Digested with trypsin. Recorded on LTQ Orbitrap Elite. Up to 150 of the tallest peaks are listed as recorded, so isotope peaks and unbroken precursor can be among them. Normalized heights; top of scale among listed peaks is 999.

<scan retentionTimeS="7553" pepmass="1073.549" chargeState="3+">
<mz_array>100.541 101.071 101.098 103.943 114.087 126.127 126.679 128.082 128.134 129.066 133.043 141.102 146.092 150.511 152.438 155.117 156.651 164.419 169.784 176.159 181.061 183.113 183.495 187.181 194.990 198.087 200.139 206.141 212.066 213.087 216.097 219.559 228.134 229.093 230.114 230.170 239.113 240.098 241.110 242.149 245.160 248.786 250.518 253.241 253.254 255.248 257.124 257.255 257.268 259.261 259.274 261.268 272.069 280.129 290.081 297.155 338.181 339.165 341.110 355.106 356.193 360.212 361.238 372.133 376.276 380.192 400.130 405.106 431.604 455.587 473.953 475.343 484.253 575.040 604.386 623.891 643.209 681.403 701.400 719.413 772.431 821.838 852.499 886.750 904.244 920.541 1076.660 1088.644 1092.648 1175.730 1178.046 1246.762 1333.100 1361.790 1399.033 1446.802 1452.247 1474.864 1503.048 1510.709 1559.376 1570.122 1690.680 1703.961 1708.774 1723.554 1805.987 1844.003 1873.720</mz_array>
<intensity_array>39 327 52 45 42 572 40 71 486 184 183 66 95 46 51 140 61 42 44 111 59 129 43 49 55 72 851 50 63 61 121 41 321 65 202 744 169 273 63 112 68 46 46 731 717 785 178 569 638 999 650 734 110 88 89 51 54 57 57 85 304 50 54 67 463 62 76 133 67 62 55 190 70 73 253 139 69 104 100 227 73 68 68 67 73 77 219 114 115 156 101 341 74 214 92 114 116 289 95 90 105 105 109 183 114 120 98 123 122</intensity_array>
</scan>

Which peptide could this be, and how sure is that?
NLQQC[Carbamidomethyl]EDNNTGIQTQLDAVK[TMT6plex]DEVK[TMT6plex]
Match probability: 99%
Also possible: none in contention

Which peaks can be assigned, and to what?
376.276 (y1), 475.343 (y2), 604.386 (y3), 719.413 (y4), 360.212 (y4^2), 1076.660 (y5), 1175.730 (y6), 1246.762 (y7), 623.891 (y7^2), 1361.790 (y8), 681.403 (y8^2), 1474.864 (y9), 1703.961 (y11), 852.499 (y11^2), 228.134 (b2), 356.193 (b3), 484.253 (b4), 701.400 (y4-H2O), 338.181 (b3-H2O), 339.165 (b3-NH3), 200.139 (a2), 405.106 (internal C[Carbamidomethyl]ED), 101.071 (imm. Q), 133.043 (imm. C(cam)), 230.170 (intact tag), 126.127 (reporter), 128.134 (reporter)

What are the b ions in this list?
b2, b3 and b4.

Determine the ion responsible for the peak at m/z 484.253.
m/z 484.253 is assigned as b4, that is, the first 4 residues (NLQQ), charge 1+.

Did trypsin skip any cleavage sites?
1 skipped, after K20.

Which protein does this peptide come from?
Uncharacterized protein (MGAL_10B064782, A0A8B6HDP9), residues 117 to 140.